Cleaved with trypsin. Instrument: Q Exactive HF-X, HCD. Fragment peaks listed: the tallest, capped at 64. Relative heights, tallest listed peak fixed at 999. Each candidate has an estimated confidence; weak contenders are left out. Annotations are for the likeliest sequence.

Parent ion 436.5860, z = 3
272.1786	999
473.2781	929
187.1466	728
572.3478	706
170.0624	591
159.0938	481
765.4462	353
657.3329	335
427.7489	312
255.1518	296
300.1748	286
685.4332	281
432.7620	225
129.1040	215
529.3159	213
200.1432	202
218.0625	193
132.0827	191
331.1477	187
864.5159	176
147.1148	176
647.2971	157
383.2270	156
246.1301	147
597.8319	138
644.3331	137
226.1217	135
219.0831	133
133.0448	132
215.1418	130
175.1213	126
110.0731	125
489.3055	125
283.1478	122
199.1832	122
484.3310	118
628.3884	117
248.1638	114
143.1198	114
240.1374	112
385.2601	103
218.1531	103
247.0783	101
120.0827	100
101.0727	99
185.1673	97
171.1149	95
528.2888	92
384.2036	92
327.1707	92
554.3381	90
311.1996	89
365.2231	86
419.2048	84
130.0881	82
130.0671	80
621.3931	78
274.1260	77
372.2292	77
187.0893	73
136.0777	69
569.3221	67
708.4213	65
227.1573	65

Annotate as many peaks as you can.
[(175.1213, "y1"), (272.1786, "y2"), (385.2601, "y3"), (484.3310, "y4"), (621.3931, "y5"), (311.1996, "y5 2+"), (708.4213, "y6"), (765.4462, "y7"), (383.2270, "y7 2+"), (864.5159, "y8"), (432.7620, "y8 2+"), (489.3055, "y9 2+"), (569.3221, "y10 2+"), (597.8319, "y11 2+"), (171.1149, "b2"), (331.1477, "b3"), (255.1518, "y2-NH3"), (143.1198, "a2"), (110.0731, "imm. H"), (133.0448, "imm. C(cam)")]

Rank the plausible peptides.
LGC[Carbamidomethyl]LVGSHVIPR (very strong)

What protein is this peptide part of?
BMC domain-containing protein (RAK27_04070, A0AAW9K267, Carnobacterium maltaromaticum), residues 68 to 79.

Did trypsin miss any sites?
The peptide contains none.